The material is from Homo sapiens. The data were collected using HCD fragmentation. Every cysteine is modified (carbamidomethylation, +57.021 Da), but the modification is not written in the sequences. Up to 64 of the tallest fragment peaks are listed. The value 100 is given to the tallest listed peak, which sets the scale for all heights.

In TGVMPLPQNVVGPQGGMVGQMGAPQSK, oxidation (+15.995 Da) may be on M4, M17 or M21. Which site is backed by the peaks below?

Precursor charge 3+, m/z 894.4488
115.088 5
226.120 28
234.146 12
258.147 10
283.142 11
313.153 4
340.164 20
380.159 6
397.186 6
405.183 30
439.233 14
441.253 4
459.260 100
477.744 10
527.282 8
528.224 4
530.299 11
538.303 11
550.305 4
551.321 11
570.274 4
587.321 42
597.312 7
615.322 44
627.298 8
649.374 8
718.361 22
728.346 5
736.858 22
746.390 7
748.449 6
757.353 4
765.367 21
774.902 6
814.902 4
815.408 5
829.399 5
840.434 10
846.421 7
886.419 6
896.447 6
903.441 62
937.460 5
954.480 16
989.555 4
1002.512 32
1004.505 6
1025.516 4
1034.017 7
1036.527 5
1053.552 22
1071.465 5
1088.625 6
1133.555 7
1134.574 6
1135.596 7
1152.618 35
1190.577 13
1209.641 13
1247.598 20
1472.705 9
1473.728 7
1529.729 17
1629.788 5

The position is M4, as in TGVM[+15.9949]PLPQNVVGPQGGMVGQMGAPQSK. Supporting ion data: b4 at 405.183, b6 at 615.322 and b11 at 1152.618. Fit: M4, not M17. Checked against b6 at 615.322, y9 at 903.441 and b11 at 1152.618: M4 fits, no fit for M21.

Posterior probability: 0.99
Fragment matches:
| m/z | ion |
|---|---|
| 226.12 | internal PQ |
| 234.15 | y2 |
| 258.15 | b3 |
| 283.14 | internal GPQ |
| 313.15 | internal PQS |
| 340.16 | internal PQN |
| 405.18 | b4 |
| 439.23 | internal PQNV |
| 441.25 | y4-H2O |
| 459.26 | y4 |
| 530.30 | y5 |
| 538.30 | internal PQNVV |
| 550.31 | internal PLPQN |
| 551.32 | b6-CH4SO |
| 570.27 | internal PQGGMV |
| 587.32 | y6 |
| 597.31 | b6-H2O |
| 615.32 | b6 |
| 649.37 | internal PLPQNV |
| 718.36 | y7 |
| 728.35 | y15-NH3^2 |
| 736.86 | y15^2 |
| 765.37 | y16^2 |
| 814.90 | y17^2 |
| 815.41 | y17^2 isotope |
| 829.40 | y8-NH3 |
| 840.43 | b8 |
| 846.42 | y8 |
| 886.42 | y9-NH3 |
| 903.44 | y9 |
| 937.46 | b9-NH3 |
| 954.48 | b9 |
| 989.56 | b10-CH4SO |
| 1002.51 | y10 |
| 1034.02 | y21^2 |
| 1036.53 | b10-NH3 |
| 1053.55 | b10 |
| 1088.63 | b11-CH4SO |
| 1133.56 | y11 |
| 1135.60 | b11-NH3 |
| 1152.62 | b11 |
| 1190.58 | y12 |
| 1209.64 | b12 |
| 1247.60 | y13 |
| 1472.71 | y15 |
| 1529.73 | y16 |